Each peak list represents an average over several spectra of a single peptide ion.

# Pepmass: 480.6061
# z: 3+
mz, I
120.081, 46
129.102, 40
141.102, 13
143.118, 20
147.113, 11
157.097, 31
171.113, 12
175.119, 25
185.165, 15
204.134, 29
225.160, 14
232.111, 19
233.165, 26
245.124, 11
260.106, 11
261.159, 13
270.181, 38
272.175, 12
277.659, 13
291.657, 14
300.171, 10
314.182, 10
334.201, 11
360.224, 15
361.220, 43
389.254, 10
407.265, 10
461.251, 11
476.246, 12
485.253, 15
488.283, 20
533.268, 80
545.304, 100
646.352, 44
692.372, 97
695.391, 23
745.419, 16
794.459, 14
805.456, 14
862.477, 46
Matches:
1. C[Carbamidomethyl]VKPPIVIGDVSR (prob. 99%)
Molecular formula: C63H110N18O18S
Matched intensity: 37%
Peak annotations:
175.12  y1 +R
361.22  y3 +VS
476.25  y4 +D
533.27  y5 +G
646.35  y6 +I
745.42  y7 +V
260.11  b2 +C[Carbamidomethyl]V
485.25  b4 +KP
291.66  b5(2+) +P
695.39  b6 +I
794.46  b7 +V
245.12  y2-NH3
232.11  a2
270.18  int(VIG)
407.27  int(PPIV)

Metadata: The sample was obtained from Escherichia coli. The technique used to fragment the peptides was HCD.